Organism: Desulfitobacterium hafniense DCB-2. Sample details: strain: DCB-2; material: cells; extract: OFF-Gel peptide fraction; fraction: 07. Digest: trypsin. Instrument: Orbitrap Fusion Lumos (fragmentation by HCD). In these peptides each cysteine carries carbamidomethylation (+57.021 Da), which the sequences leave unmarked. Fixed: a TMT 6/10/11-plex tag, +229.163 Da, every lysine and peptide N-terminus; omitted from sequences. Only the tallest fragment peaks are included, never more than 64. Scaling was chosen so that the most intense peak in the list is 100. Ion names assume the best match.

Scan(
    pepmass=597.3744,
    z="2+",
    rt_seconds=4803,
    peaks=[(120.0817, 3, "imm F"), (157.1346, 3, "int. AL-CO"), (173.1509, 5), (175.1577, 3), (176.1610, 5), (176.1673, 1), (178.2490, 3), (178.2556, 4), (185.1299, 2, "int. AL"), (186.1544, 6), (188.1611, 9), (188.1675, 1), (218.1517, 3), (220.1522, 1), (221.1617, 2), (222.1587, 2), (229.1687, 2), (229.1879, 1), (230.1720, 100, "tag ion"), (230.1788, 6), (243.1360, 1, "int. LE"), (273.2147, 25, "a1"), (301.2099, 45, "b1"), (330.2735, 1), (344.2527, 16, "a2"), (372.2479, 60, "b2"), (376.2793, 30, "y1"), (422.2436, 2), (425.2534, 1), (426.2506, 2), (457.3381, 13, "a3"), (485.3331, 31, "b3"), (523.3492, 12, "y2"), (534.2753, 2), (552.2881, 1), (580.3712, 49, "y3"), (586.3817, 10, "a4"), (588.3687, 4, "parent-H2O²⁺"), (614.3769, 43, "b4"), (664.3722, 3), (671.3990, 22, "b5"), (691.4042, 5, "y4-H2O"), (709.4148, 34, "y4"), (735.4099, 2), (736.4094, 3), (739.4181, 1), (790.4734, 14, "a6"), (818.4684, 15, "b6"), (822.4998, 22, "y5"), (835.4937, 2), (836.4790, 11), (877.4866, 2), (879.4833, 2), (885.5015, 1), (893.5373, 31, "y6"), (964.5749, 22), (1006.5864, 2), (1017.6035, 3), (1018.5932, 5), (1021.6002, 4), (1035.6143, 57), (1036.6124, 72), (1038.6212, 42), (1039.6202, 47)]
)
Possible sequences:
- AALEGFK | 0.99
Modified residues: only the fixed ones
Elemental formula: C50[13C]8H94N10[15N]2O14
Cleavages seen: 6 of 6
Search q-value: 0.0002
From protein: Threonine synthase (Dhaf_3053, B8G015)
Location: 145-151
Taxon: Desulfitobacterium hafniense
Precursor neutral mass: 1192.734 Da
Stretches of unproven order: none